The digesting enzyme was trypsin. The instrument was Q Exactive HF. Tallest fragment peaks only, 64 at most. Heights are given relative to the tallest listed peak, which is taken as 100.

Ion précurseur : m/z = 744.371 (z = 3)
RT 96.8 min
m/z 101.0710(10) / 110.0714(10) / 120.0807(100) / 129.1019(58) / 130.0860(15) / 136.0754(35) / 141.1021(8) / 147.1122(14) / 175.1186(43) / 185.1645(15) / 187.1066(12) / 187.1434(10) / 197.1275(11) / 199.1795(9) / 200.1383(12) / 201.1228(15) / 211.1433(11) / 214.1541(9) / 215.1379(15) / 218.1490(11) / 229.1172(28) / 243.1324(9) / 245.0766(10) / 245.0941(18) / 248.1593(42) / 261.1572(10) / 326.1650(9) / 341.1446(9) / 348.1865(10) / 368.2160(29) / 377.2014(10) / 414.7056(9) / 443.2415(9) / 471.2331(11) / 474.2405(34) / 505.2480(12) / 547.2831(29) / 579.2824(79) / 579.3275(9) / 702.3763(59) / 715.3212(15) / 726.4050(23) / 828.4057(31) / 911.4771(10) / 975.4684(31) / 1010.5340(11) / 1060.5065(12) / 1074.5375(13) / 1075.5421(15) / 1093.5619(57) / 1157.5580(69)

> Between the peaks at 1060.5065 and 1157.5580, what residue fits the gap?
The interval measures 97.0515 and matches proline (P), residue mass 97.0528.

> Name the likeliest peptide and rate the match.
YGHLPM(ox)IFVPGGPM(ox)PSGISNK
Confidence: 0.99

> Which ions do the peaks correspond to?
Imm-H: 110.0714
Imm-F: 120.0807
y1-H2O: 129.1019
y1-NH3: 130.0860
Imm-Y: 136.0754
y1: 147.1122
int(VP): 197.1275
int(IS): 201.1228
int(LP): 211.1433
int(PM(ox)): 245.0941
y2: 261.1572
y3: 348.1865
b7++: 414.7056
a4: 443.2415
b4: 471.2331
int(PM(ox)IF): 505.2480
y12-CH4SO++: 547.2831
y12++: 579.2824
y7: 702.3763
b6: 715.3212
b7: 828.4057
b8-CH4SO: 911.4771
b8: 975.4684
y11: 1060.5065
b9: 1074.5375
b9 13C: 1075.5421
y12-CH4SO: 1093.5619
y12: 1157.5580